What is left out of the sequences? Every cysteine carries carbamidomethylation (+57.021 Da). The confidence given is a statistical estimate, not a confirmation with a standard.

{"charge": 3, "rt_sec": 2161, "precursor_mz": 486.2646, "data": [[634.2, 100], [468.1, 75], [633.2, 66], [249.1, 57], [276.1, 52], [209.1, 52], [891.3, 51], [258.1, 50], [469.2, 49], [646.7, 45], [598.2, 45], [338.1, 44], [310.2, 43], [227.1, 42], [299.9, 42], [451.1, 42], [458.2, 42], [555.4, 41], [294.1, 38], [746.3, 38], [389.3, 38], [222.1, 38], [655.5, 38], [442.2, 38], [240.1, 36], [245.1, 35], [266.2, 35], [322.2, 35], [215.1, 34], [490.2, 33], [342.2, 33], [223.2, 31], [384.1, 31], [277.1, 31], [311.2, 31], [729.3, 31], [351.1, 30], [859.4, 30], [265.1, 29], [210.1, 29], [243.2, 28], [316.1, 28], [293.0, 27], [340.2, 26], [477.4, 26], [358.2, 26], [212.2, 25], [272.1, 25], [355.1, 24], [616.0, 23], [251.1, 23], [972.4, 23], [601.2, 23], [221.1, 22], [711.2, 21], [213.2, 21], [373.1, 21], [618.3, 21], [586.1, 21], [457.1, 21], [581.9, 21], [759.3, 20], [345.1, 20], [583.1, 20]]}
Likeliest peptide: FEAHLIQQTLEK
Estimated confidence: 99%
Mods: none
Mass error: -0.1 ppm
Bond coverage: 9 of 11
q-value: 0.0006
From protein: Putative sigma L-dependent transcriptional regulator YqiR (yqiR, P54529)
Residues: 647-658
Stretches of unproven order: E2-A3, E11-K12
Peak labels: 243.2: b4++ | 249.1: a2 | 276.1: y2 | 389.3: y3 | 457.1: a4 | 490.2: y4 | 555.4: y9++ | 598.2: b5 | 601.2: y5-NH3 | 618.3: y5 | 655.5: y11++ | 711.2: b6 | 746.3: y6 | 859.4: y7 | 972.4: y8

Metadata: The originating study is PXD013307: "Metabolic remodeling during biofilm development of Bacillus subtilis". The sample material stems from Bacillus subtilis subsp. subtilis NCIB 3610 = ATCC 6051 = DSM 10. Digested with trypsin. The fragmentation method was HCD. MS2 resolution: low (0.5 m/z tolerance).